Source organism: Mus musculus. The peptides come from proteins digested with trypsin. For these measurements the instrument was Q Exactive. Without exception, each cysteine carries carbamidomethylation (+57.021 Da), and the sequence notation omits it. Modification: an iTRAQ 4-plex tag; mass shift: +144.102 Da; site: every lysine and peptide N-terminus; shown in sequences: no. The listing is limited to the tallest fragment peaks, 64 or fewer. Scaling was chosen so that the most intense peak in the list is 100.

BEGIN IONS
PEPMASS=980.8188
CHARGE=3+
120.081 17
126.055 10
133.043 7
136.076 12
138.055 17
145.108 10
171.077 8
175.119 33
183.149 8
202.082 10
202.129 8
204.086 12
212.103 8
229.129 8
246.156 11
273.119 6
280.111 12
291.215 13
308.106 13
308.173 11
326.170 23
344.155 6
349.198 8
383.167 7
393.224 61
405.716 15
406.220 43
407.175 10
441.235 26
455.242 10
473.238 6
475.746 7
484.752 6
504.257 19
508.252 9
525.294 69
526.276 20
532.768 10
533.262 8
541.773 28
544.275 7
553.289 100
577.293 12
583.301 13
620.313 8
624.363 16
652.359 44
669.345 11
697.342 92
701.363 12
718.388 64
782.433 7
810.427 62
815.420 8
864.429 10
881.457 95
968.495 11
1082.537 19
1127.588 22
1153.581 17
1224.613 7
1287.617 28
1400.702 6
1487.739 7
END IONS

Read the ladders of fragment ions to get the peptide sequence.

The precursor appears at m/z 980.8188 with charge 3+; its neutral mass is 2939.435 Da.

y fragments, read from the C-terminus, starting with one water and one proton (19.018):
y1 175.119: +156.101 = R
y2 246.156: +71.037 = A
y3 393.224: +147.068 = F
y4 508.252: +115.028 = D
y6 718.388: +210.136 = perhaps L/I + P (order unknown)
y? 1127.588: +409.200 = a gap (residues unknown)
y? 1287.617: +160.029 = C(+57.02)
y? 1400.702: +113.085 = L/I
y? 1487.739: +87.037 = S
Delta (MH+ - last y): 1452.70 = a gap (residues unknown)

b series, read from the N-terminus, starting from a proton (1.007):
b1 308.173: +307.166 = Y with the terminal +144.10
b2 455.242: +147.069 = F
b3 526.276: +71.034 = A
b4 583.301: +57.025 = G
b5 697.342: +114.041 = N
b6 810.427: +113.085 = L/I
b7 881.457: +71.030 = A
b8 968.495: +87.038 = S
b? 1082.537: +114.042 = a gap consistent with N, or G + G
b? 1153.581: +71.044 = A
b? 1224.613: +71.032 = A

Across the two ladders, b 1224.613 to the complement of y 1487.739: 229.10 = perhaps Q + T (order unknown)

The steps fix YFAGNLAS[114.042 Da]AA[229.10 Da]SLC[409.200 Da][210.136 Da]DFAR, where a mass stands for residues that they leave open. Any L could be I.

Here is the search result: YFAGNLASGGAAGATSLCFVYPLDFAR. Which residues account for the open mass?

The gap of 114.042 is GG, calculated 114.043.
The gap of 229.10 is GAT, calculated 229.106.
The gap of 409.200 is FVY, calculated 409.200.
The gap of 210.136 is PL, calculated 210.137.
Calculated mass 2939.440 Da; observed 2939.435 Da.

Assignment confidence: 0.99
Peak annotations:
- 120.081: immonium F
- 133.043: immonium C(cam)
- 136.076: immonium Y
- 145.108: tag ion
- 175.119: y1
- 202.082: SGG internal
- 229.129: y2-17
- 246.156: y2
- 273.119: ASGG internal
- 280.111: CF-28 internal
- 308.106: CF internal
- 308.173: b1
- 326.170: PLD internal
- 393.224: y3
- 407.175: CFV internal
- 455.242: b2
- 473.238: PLDF internal
- 508.252: y4
- 526.276: b3
- 544.275: PLDFA internal
- 583.301: b4
- 669.345: a5
- 697.342: b5
- 701.363: y6-17
- 718.388: y6
- 782.433: a6
- 810.427: b6
- 864.429: b7-17
- 881.457: b7
- 968.495: b8
- 1082.537: b10
- 1127.588: y9
- 1153.581: b11
- 1224.613: b12
- 1287.617: y10
- 1400.702: y11
- 1487.739: y12